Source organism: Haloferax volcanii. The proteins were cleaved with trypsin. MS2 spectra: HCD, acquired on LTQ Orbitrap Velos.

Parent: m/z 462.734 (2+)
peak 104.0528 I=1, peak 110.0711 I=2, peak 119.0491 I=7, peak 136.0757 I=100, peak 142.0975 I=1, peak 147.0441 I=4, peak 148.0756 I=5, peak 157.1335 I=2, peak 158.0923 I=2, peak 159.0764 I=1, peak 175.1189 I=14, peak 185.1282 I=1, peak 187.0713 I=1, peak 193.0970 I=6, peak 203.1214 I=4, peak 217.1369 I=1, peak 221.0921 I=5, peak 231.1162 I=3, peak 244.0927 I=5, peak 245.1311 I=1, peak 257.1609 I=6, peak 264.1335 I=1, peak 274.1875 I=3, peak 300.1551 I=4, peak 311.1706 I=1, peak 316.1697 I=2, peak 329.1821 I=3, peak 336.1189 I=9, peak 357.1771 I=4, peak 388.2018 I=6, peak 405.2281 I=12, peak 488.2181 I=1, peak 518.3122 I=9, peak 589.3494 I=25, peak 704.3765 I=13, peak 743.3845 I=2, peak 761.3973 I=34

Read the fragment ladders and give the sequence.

Neutral precursor mass: 923.453 Da, from m/z 462.734 at charge 2+.

Beginning at water plus a proton (19.018), read the y ions from the C-terminus:
y1 175.1189: +156.1011 = R
y2 274.1875: +99.0686 = V
y3 405.2281: +131.0406 = M
y4 518.3122: +113.0841 = L/I
y5 589.3494: +71.0372 = A
y6 704.3765: +115.0271 = D
y7 761.3973: +57.0208 = G
Last y ion to whole peptide (MH+): 163.06 = Y

With a proton (1.007) as the starting point, the b ladder from the N-terminus reads:
b2 221.0921: +220.0848 = perhaps G + Y (order unknown)
b3 336.1189: +115.0268 = D

Match: YGDAIMVR, calculated mass 923.453 Da. Telling L from I takes more than these masses.

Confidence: 0.99
Assignments:
mz,ion
175.1189,y1
274.1875,y2
405.2281,y3
518.3122,y4
589.3494,y5
704.3765,y6
761.3973,y7
221.0921,b2
336.1189,b3
158.0923,y1-NH3
257.1609,y2-NH3
388.2018,y3-NH3
743.3845,y7-H2O
193.0970,a2
157.1335,internal AI-CO
159.0764,internal DA-CO
185.1282,internal AI
187.0713,internal DA
203.1214,internal MV-CO
217.1369,internal IM-CO
231.1162,internal MV
244.0927,internal GDA
245.1311,internal IM
300.1551,internal DAI
316.1697,internal AIM
357.1771,internal GDAI
104.0528,immonium M
136.0757,immonium Y